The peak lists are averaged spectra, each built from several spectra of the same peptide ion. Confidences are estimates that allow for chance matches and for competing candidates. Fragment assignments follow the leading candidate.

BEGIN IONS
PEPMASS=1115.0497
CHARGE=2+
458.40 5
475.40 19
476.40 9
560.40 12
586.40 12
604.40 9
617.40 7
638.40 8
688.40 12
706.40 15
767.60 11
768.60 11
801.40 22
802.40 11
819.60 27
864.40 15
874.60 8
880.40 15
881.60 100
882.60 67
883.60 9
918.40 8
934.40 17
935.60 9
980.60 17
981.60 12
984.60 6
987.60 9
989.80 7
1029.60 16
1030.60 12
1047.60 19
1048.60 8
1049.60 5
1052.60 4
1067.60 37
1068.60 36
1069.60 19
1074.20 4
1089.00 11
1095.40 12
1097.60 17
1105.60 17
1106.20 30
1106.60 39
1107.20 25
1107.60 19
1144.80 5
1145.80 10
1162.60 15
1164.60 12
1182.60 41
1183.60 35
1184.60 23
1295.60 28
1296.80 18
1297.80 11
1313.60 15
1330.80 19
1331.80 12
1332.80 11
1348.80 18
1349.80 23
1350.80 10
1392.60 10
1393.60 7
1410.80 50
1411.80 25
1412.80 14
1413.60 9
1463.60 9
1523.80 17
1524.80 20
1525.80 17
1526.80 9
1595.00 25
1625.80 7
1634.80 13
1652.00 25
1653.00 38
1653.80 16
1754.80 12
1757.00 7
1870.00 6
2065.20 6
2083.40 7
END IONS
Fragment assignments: y4-NH3 at 458.40; y4 at 475.40; b5-H2O at 560.40; y5-H2O at 586.40; y5 at 604.40; b6-H2O at 617.40; b7-H2O at 688.40; b7 at 706.40; y6 at 767.60; b8-H2O at 801.40; b8-H2O M+1 at 802.40; b8 at 819.60; y7 at 881.60; y7 M+1 at 882.60; b9 at 934.40; b9 M+1 at 935.60; y8 at 980.60; y8 M+1 at 981.60; b10-H2O at 1029.60; b10-H2O M+1 at 1030.60; b10 at 1047.60; b10 M+1 at 1048.60; y9 at 1067.60; precursor-H2O++ at 1106.20; b11-H2O at 1144.80; b11 at 1162.60; y10-H2O at 1164.60; y10 at 1182.60; y10 M+1 at 1183.60; y11 at 1295.60; b13-H2O at 1330.80; b13-H2O M+1 at 1331.80; b13 at 1348.80; y12 at 1410.80; y12 M+1 at 1411.80; y13 at 1523.80; y13 M+1 at 1524.80; y14 at 1595.00; b15 at 1625.80; y15-NH3 at 1634.80; y15 at 1652.00; b16 at 1754.80; b19-H2O at 2065.20
Proposed peptide: VYDTVGALDLDSVNYENTLK
Chance of being right: 99%
Calculated monoisotopic mass: 2228.0849 Da | Matched intensity: 60% | Bonds covered: 12 of 19 | Stretches of unproven order: V1-V5, N17-K20

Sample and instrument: In terms of species, the sample is from Danio rerio. The experiment used CID for fragmentation. Fragment m/z values are accurate only to about 0.5.